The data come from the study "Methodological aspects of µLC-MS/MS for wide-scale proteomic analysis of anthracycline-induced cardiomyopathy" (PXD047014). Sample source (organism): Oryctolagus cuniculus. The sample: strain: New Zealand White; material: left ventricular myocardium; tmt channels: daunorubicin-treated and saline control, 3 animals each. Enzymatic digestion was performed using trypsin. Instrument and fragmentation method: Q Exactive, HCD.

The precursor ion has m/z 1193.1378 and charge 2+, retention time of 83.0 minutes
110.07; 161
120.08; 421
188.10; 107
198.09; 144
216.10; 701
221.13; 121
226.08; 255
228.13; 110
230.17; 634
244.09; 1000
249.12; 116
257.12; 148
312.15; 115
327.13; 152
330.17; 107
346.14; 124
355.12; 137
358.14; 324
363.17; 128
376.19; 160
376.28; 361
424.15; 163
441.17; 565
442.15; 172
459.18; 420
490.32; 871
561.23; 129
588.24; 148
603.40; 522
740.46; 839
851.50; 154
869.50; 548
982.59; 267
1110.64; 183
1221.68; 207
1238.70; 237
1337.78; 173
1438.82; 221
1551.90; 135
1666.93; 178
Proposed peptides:
1. NENTFLDLTVQQIEHLNK(+229.16) | very strong
Elemental formula: C102[13C]4H170N27[15N]O34; Calculated mass: 2384.2539 Da; Mass error: +3.0 ppm; Backbone bonds with an ion: 15 of 17; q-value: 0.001; Precursor neutral mass: 2384.261 Da; Order not shown by the fragments: N1-E2, F5-L6
Identified fragments: 110.07 = H immonium; 120.08 = F immonium; 216.10 = a2; 221.13 = internal TF-CO; 226.08 = b2-H2O; 228.13 = internal VQ; 230.17 = intact tag; 244.09 = b2; 249.12 = internal TF; 257.12 = internal QQ; 312.15 = internal DLT-H2O; 330.17 = internal DLT; 358.14 = b3; 363.17 = internal NTF; 376.19 = internal FLD; 376.28 = y1; 441.17 = b4-H2O; 442.15 = b4-NH3; 459.18 = b4; 490.32 = y2; 588.24 = b5-H2O; 603.40 = y3; 740.46 = y4; 851.50 = y5-H2O; 869.50 = y5; 982.59 = y6; 1110.64 = y7; 1221.68 = y8-NH3; 1238.70 = y8; 1337.78 = y9; 1438.82 = y10; 1551.90 = y11; 1666.93 = y12